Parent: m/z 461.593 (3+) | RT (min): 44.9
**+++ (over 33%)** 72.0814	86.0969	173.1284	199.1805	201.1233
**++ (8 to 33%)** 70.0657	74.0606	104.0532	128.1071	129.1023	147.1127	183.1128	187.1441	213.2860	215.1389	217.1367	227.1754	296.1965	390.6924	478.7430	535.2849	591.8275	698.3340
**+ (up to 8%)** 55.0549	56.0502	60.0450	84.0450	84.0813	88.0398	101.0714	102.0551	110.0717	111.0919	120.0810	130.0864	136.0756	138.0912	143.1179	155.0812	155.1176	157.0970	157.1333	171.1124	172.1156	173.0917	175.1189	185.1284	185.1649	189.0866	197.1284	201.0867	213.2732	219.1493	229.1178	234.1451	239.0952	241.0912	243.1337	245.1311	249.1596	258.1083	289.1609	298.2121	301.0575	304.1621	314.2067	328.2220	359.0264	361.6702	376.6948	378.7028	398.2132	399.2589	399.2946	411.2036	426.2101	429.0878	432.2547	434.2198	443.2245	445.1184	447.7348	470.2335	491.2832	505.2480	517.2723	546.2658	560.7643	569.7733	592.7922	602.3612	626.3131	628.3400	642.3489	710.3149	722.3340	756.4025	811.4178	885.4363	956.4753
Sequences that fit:
* VTLIAEGAHGSLSK 99%
PTMs: none | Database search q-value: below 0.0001 | Protein match: Electron transfer flavoprotein-ubiquinone oxidoreductase (CNAG_00462, J9VJ18) | Location: 229-242 | Protein's organism: Cryptococcus neoformans
Assigned peaks:
* 60.0450 = immonium S
* 72.0814 = immonium V
* 74.0606 = y1 2+
* 84.0450 = immonium E-H2O
* 84.0813 = immonium K-NH3
* 86.0969 = immonium L/I
* 102.0551 = immonium E
* 110.0717 = immonium H
* 129.1023 = y1-H2O
* 130.0864 = y1-NH3
* 147.1127 = y1
* 157.1333 = internal IA-CO
* 173.0917 = internal AE-CO
* 173.1284 = a2
* 183.1128 = b2-H2O
* 185.1284 = internal IA
* 187.1441 = internal TL-CO
* 197.1284 = internal TL-H2O
* 199.1805 = internal LI-CO
* 201.0867 = internal AE
* 201.1233 = b2
* 215.1389 = internal TL
* 227.1754 = internal LI
* 234.1451 = y2
* 258.1083 = internal AEG
* 296.1965 = b3-H2O
* 298.2121 = internal LIA
* 314.2067 = b3
* 328.2220 = internal TLI
* 378.7028 = y8 2+
* 399.2589 = internal TLIA
* 434.2198 = y9-H2O 2+
* 443.2245 = y9 2+
* 470.2335 = y10-NH3 2+
* 478.7430 = y10 2+
* 491.2832 = y5
* 535.2849 = y11 2+
* 591.8275 = y12 2+
* 628.3400 = y6
* 642.3489 = y13 2+
* 756.4025 = y8
* 885.4363 = y9
* 956.4753 = y10

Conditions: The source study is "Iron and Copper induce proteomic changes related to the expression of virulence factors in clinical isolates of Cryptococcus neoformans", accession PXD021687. The sample under study is from Cryptococcus neoformans VNI. Conditions of this sample: strain: clinical isolate 2807 (VNI); material: cytoplasmic protein extract of yeast cells; medium: minimal medium. The sample was digested using trypsin. Instrument | Q Exactive HF.